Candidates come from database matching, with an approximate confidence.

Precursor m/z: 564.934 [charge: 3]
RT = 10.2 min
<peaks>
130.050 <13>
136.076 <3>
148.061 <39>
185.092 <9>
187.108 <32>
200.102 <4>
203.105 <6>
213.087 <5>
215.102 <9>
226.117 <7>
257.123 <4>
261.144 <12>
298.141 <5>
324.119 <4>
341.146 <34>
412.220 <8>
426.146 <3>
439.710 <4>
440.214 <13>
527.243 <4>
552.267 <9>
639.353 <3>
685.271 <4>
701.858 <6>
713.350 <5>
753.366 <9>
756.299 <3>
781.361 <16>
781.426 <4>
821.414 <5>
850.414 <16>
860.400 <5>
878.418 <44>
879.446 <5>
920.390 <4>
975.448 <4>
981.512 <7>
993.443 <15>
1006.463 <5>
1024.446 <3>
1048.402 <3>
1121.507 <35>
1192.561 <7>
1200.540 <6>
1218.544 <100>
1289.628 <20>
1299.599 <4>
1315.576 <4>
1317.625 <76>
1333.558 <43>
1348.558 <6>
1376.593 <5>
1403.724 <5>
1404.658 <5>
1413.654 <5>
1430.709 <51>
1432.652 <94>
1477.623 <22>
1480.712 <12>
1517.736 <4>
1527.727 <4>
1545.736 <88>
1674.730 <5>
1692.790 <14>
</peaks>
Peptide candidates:
* DPPSDRTSHPQDVIE: 0.90
Theoretical neutral mass: 1691.7751 Da
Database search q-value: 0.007
Neutral mass: 1691.780 Da
Order not fixed by the main ion series: D1-P2, P3-H9, P10-Q11, D12-V13
Annotation: b_11 (1218.54); b_13 (1432.65); b_14 (1545.74); y_1 (148.06); PQD internal (341.15); DV-CO internal (187.11); b_9 (993.44); precursor (1692.79); y_1-H2O (130.05); PQDV internal (440.21); y_13 (1480.71); y_2 (261.14); a_2 (185.09); DV internal (215.10); b_11-H2O (1200.54); a_13 (1404.66); b_2 (213.09); a_14 (1517.74); b_12-H2O (1315.58); b_14-H2O (1527.73)

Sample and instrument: The material is from Homo sapiens. Conditions of this sample: run type: fraction series; strain: IHW09090; material: HLA-homozygous B lymphoblastoid cells; medium: RPMI with 15% fetal bovine serum and sodium pyruvate; extract: HLA-DQ-bound peptides (SPVL3 antibody affinity eluate); fraction: RP-HPLC fraction 16. Sample preparation did not include digestion with a protease. Spectra from TripleTOF 5600.